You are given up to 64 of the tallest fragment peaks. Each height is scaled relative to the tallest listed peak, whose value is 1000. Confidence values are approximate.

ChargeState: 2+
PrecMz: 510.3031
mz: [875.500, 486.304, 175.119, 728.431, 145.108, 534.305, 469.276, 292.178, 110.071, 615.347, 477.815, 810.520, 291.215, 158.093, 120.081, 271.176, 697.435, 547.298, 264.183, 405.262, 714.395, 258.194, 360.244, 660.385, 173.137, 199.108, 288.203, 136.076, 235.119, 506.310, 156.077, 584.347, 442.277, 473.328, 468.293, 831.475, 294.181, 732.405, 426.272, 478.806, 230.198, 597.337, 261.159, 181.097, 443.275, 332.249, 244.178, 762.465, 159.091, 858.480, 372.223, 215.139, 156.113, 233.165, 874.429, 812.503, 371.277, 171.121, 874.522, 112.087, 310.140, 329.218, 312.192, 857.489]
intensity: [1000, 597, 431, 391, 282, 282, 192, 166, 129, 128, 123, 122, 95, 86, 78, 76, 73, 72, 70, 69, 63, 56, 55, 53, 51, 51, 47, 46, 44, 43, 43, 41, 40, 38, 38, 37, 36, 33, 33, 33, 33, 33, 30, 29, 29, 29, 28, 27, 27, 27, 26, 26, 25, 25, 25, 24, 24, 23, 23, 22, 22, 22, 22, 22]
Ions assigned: 175.12 = y_1 +R | 288.20 = y_2 +L | 486.30 = y_4 +PT | 615.35 = y_5 +E | 728.43 = y_6 +L | 292.18 = b_1 +[+144.1021]-F | 405.26 = b_2 +L | 534.31 = b_3 +E | 732.41 = b_5 +PT | 158.09 = y_1-NH3 | 271.18 = y_2-NH3 | 372.22 = y_3-NH3 | 468.29 = y_4-H2O | 469.28 = y_4-NH3 | 597.34 = y_5-H2O | 714.40 = b_5-H2O | 264.18 = a_1 | 506.31 = a_3 | 181.10 = PT-H2O internal | 199.11 = PT internal | 215.14 = TL internal | 294.18 = PTL-H2O internal | 312.19 = PTL internal | 112.09 = Imm-R-NH3 | 120.08 = Imm-F | 145.11 = whole tag
Top hit: [+144.1021]-FLEPTLR
Confidence: very strong, 99%
Modified residues: an iTRAQ 4-plex tag on the N-terminus
Formula: C45[13C]3H78N11[15N]O12
Error: -1.6 ppm
Bond coverage: 5 of 6
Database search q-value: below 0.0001
Precursor neutral mass: 1018.592 Da

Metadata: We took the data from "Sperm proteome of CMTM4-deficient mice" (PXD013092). Organism of origin: Mus musculus. Sample conditions: material: sperm; itraq mix: Cmtm4 knockout and wild type. The enzyme used for digestion was trypsin. These spectra were measured on Q Exactive.